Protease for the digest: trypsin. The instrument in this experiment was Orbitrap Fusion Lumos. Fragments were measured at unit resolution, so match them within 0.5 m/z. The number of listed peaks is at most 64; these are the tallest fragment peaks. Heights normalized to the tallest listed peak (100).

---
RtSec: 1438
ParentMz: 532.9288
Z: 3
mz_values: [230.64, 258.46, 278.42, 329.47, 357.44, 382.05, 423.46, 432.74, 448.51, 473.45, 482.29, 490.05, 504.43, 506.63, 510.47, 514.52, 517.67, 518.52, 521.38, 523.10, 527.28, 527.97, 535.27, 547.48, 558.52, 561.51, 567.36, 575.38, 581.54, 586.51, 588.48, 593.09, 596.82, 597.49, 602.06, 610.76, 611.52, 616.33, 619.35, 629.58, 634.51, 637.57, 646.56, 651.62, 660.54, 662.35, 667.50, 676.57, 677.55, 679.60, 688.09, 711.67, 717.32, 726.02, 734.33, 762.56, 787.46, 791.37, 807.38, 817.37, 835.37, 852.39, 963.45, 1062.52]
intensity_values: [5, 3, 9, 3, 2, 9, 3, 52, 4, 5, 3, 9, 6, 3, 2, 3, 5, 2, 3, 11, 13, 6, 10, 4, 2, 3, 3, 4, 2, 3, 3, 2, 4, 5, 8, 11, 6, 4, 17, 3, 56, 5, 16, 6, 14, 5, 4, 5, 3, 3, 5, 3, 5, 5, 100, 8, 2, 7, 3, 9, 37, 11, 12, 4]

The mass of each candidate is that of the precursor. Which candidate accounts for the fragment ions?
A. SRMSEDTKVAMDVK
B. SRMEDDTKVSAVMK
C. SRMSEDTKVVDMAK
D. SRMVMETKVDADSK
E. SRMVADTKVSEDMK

Answer B: SRMEDDTKVSAVMK. The matched b and y ions number 7 for A, 22 for B, 7 for C, 12 for D and 5 for E.

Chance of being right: 99%
Assignments: {"278.42": "y2", "535.27": "y5", "634.51": "y6", "762.56": "y7", "382.05": "y7²⁺", "432.74": "y8²⁺", "490.05": "y9²⁺", "547.48": "y10²⁺", "504.43": "b4", "619.35": "b5", "734.33": "b6", "835.37": "b7", "963.45": "b8", "482.29": "b8²⁺", "1062.52": "b9", "575.38": "b10²⁺", "610.76": "b11²⁺", "660.54": "b12²⁺", "726.02": "b13²⁺", "817.37": "b7-H2O", "523.10": "b9-H2O²⁺", "602.06": "b11-H2O²⁺", "527.28": "parent-H2O³⁺"}